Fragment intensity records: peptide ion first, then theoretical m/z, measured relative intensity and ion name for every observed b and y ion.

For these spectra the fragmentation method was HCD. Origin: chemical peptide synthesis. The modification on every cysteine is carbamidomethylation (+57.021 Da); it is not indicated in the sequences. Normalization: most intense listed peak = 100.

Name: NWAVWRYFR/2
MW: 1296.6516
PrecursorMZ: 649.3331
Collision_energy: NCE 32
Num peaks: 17
175.119 100 y(1)
301.130 96 b(2)
322.187 11 y(2)
372.167 80 b(3)
414.219 8 y(5)^2+
463.753 9 y(6)^2+
471.235 13 b(4)
485.251 28 y(3)
499.272 17 y(7)^2+
562.277 3 b(8)^2+
592.312 28 y(8)^2+
813.415 12 b(6)
827.431 19 y(5)
926.500 13 y(6)
976.479 11 b(7)
997.537 19 y(7)
1123.547 42 b(8)

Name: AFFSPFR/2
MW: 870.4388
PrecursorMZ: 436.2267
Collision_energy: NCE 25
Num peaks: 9
175.119 3 y(1)
219.113 24 b(2)
327.174 3 y(5)^2+
366.181 3 b(3)
400.708 2 y(6)^2+
419.240 19 y(3)
506.272 35 y(4)
653.341 100 y(5)
800.409 2 y(6)

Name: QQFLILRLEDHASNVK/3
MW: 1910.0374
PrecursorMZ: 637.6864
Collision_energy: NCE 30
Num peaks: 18
147.113 29 y(1)
246.181 8 y(2)
257.124 11 b(2)
328.180 13 y(6)^2+
385.693 11 y(7)^2+
404.193 3 b(3)
447.256 11 y(4)
518.293 13 y(5)
584.807 18 y(10)^2+
641.349 61 y(11)^2+
655.352 26 y(6)
697.891 74 y(12)^2+
754.433 58 y(13)^2+
770.379 8 y(7)
827.967 100 y(14)^2+
833.439 3 b(14)^2+
891.997 11 y(15)^2+
899.422 8 y(8)

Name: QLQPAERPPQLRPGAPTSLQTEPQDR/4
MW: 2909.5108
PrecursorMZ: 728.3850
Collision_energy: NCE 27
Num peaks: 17
175.119 3 y(1)
242.150 11 b(2)
258.132 4 y(4)^2+
370.208 9 b(3)
515.257 17 y(4)
644.300 5 y(5)
664.348 4 y(18)^3+
745.348 15 y(6)
748.733 1 y(20)^3+
791.747 3 y(21)^3+
815.426 3 y(22)^3+
847.777 100 y(23)^3+
873.406 7 y(7)
890.463 35 y(24)^3+
928.158 3 y(25)^3+
963.021 3 b(18)^2+
1019.563 3 b(19)^2+

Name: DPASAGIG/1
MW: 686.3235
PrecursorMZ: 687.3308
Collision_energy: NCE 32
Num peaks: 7
213.087 25 b(2)
246.145 5 y(3)
284.124 47 b(3)
371.156 28 b(4)
442.193 12 b(5)
499.215 100 b(6)
612.299 25 b(7)

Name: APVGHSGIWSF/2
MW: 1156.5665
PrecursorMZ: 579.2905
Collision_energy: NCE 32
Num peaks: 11
166.086 100 y(1)
169.097 9 b(2)
253.118 64 y(2)
453.235 8 b(9)^2+
462.246 11 b(5)
496.751 6 b(10)^2+
549.278 5 b(6)
606.299 16 b(7)
719.383 62 b(8)
905.463 32 b(9)
992.495 11 b(10)

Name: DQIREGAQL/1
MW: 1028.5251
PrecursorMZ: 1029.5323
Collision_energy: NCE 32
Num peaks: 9
244.093 22 b(2)
357.177 4 b(3)
513.278 12 b(4)
642.321 8 b(5)
673.363 6 y(6)
770.379 3 b(7)
786.447 5 y(7)
898.438 14 b(8)
914.505 100 y(8)

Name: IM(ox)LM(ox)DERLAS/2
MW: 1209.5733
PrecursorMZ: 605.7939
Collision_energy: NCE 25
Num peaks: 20
106.050 3 y(1)
177.087 8 y(2)
261.127 100 b(2)
290.171 3 y(3)
374.211 21 b(3)
446.272 9 y(4)
461.212 24 b(7)^2+
475.734 13 y(8)^2+
517.754 58 b(8)^2+
549.252 43 y(9)^2+
553.273 85 b(9)^2+
575.315 19 y(5)
636.273 8 b(5)
690.342 20 y(6)
765.316 2 b(6)
837.377 27 y(7)
921.417 5 b(7)
950.461 98 y(8)
1034.501 5 b(8)
1097.497 10 y(9)

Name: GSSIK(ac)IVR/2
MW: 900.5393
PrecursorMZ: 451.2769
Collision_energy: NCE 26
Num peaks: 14
145.061 7 b(2)
175.119 13 y(1)
232.093 4 b(3)
274.187 15 y(2)
279.192 9 y(4)^2+
335.734 16 y(5)^2+
345.177 2 b(4)
379.250 19 y(6)^2+
387.271 35 y(3)
422.766 2 y(7)^2+
515.282 1 b(5)
557.377 100 y(4)
670.461 23 y(5)
757.493 22 y(6)

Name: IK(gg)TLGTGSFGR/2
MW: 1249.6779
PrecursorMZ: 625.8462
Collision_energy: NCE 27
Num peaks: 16
175.119 2 y(1)
232.140 2 y(2)
356.229 21 b(2)
379.209 2 y(3)
457.277 13 b(3)
466.241 2 y(4)
523.262 8 y(5)
569.304 30 y(10)^2+
570.361 6 b(4)
624.310 8 y(6)
627.382 2 b(5)
681.331 33 y(7)
728.430 2 b(6)
794.416 26 y(8)
895.463 100 y(9)
1137.601 3 y(10)

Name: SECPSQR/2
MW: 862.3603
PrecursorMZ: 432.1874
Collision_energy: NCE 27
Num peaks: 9
175.119 4 y(1)
217.082 26 b(2)
244.135 5 y(4)^2+
303.178 1 y(2)
324.150 50 y(5)^2+
377.113 14 b(3)
390.210 6 y(3)
487.262 100 y(4)
647.293 70 y(5)

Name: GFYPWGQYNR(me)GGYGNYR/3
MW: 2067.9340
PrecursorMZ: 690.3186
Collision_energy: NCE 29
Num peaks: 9
205.097 6 b(2)
368.160 3 b(3)
535.760 1 y(9)^2+
617.292 5 y(10)^2+
681.321 4 y(11)^2+
709.832 36 y(12)^2+
802.871 30 y(13)^2+
851.398 100 y(14)^2+
932.929 9 y(15)^2+

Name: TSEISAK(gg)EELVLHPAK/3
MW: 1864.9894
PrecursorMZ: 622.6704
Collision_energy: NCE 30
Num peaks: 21
147.113 20 y(1)
189.087 55 b(2)
218.150 8 y(2)
315.203 100 y(3)
318.130 52 b(3)
389.253 7 y(7)^2+
431.214 10 b(4)
452.262 31 y(4)
565.346 51 y(5)
639.364 24 y(10)^2+
664.414 44 y(6)
674.883 30 y(11)^2+
718.399 92 y(12)^2+
774.941 52 y(13)^2+
777.498 32 y(7)
839.462 30 y(14)^2+
882.978 22 y(15)^2+
906.541 30 y(8)
1035.583 40 y(9)
1089.506 6 b(9)
1277.721 6 y(10)

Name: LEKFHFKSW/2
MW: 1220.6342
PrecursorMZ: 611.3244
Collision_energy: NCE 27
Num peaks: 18
205.097 67 y(1)
243.134 35 b(2)
292.129 88 y(2)
371.229 10 b(3)
420.224 30 y(3)
465.763 28 b(7)^2+
490.261 100 y(7)^2+
509.279 43 b(8)^2+
518.297 40 b(4)
554.782 48 y(8)^2+
567.293 33 y(4)
655.356 39 b(5)
704.352 59 y(5)
802.425 41 b(6)
851.420 49 y(6)
930.520 56 b(7)
979.515 56 y(7)
1108.557 14 y(8)